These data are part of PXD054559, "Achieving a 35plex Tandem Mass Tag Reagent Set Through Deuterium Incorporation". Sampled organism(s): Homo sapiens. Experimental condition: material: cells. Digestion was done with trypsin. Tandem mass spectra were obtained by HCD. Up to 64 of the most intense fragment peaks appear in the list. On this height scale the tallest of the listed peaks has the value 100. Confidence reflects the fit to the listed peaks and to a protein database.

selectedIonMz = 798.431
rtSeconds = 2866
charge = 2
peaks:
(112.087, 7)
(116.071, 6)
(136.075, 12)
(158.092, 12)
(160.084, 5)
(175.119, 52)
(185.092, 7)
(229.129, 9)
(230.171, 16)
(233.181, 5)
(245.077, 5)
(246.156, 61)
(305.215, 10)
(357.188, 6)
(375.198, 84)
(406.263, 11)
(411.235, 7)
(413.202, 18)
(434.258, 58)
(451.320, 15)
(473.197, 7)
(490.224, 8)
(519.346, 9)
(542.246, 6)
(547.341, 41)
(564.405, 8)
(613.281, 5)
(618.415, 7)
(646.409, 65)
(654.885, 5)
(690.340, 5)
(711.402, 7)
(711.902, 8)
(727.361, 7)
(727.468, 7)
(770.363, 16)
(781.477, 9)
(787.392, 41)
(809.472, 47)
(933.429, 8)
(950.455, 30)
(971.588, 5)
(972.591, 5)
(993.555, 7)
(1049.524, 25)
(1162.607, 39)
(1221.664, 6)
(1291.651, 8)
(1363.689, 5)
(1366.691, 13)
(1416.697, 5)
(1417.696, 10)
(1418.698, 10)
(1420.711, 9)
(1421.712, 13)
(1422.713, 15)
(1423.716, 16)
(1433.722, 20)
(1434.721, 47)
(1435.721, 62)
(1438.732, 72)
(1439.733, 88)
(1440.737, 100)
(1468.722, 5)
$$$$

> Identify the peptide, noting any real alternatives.
(+304.21)-EIVYPSIDEAR, 99%

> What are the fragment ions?
imm R-NH3	112.087
imm Y	136.075
y1-NH3	158.092
y1	175.119
int PS	185.092
y2-NH3	229.129
int DE	245.077
y2	246.156
intact tag	305.215
y3-H2O	357.188
y3	375.198
a1	406.263
int PSID	413.202
b1	434.258
y4-NH3	473.197
y4	490.224
a2	519.346
int PSIDE	542.246
b2	547.341
int PSIDEA	613.281
a3	618.415
b3	646.409
y6	690.340
y7-NH3	770.363
a4	781.477
y7	787.392
b4	809.472
y8-NH3	933.429
y8	950.455
b6	993.555
y9	1049.524
y10	1162.607
b8	1221.664

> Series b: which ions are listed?
b1, b2, b3, b4, b6 and b8.

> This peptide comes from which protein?
Phosphatidylinositol-3-phosphate phosphatase MTMR1 (MTMR1, Q13613), residues 389 to 399.

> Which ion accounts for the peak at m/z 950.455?
Peak m/z 950.455 -> y8: the last 8 residues (YPSIDEAR), charge 1+.